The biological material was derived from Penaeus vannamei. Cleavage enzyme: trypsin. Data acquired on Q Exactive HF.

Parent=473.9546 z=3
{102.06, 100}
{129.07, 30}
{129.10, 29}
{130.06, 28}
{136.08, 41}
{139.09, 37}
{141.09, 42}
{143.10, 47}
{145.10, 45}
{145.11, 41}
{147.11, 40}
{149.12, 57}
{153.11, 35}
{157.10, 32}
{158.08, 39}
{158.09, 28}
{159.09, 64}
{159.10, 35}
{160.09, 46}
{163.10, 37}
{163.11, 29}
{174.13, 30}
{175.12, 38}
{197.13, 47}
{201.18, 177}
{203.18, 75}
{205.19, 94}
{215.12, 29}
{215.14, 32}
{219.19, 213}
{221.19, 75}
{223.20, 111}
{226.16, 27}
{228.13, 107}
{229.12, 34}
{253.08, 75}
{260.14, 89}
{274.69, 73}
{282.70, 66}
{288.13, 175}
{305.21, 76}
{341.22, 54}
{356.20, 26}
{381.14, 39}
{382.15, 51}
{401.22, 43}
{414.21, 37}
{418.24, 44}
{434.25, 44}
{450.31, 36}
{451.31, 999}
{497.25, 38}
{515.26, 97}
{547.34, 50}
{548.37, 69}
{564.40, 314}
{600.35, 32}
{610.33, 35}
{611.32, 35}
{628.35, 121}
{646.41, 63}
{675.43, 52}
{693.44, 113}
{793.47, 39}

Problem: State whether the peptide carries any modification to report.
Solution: Yes; an iTRAQ 8-plex tag on K9.

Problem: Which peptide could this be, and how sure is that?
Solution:
* TWLNLVELK(itraq8) - high

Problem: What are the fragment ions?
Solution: immonium E (102.06), immonium W (159.09), y1(2+) (226.16), int(LN) (228.13), int(VE) (229.12), a2 (260.14), y2(2+) (282.70), b2 (288.13), int(LNL) (341.22), b3 (401.22), int(WLN) (414.21), y1 (451.31), b4-18 (497.25), b4 (515.26), y2 (564.40), b5-18 (610.33), b5-17 (611.32), b5 (628.35), y3-18 (675.43), y3 (693.44)

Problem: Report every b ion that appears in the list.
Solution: b2, b3, b4 and b5.